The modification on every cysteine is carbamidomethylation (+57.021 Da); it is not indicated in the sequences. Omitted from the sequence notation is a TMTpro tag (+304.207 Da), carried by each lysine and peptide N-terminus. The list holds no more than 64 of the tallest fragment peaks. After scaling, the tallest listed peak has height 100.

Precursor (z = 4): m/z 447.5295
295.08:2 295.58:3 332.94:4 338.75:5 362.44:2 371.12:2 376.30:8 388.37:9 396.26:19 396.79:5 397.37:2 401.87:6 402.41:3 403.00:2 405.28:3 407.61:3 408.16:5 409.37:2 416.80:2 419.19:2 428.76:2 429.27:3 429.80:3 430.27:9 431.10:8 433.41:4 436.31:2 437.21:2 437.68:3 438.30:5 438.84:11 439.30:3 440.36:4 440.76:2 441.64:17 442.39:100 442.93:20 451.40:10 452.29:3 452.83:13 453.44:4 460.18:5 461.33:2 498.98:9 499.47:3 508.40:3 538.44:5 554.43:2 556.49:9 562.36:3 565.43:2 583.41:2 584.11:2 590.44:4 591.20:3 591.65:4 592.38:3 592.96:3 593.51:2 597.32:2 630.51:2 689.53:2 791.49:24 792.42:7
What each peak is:
y2++ 442.39
b4 791.49
b4++ 396.26
b5++ 452.83
y1 451.40
y4++ 556.49
y3++ 498.98
b1 376.30
b4 iso1 792.42
y1 iso1 452.29
b2 562.36
Best candidate: AWNDIKK, near certain
PTMs: only the fixed ones; Precursor mass error: -1.9 ppm; Intensity explained: 49%; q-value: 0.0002; Precursor neutral mass: 1786.089 Da; Order not fixed by the main ion series: none

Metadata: Organism: Homo sapiens. Sample details: material: cultured cells; extract: OOPS interface (RNA-bound proteins); mixed conditions: mesothelioma patient-derived cell lines 7T, 8T, 13T and healthy primary control cells. The sample was digested using trypsin. Run on Orbitrap Fusion Lumos, fragmented with CID. Fragment tolerance: 0.5 m/z.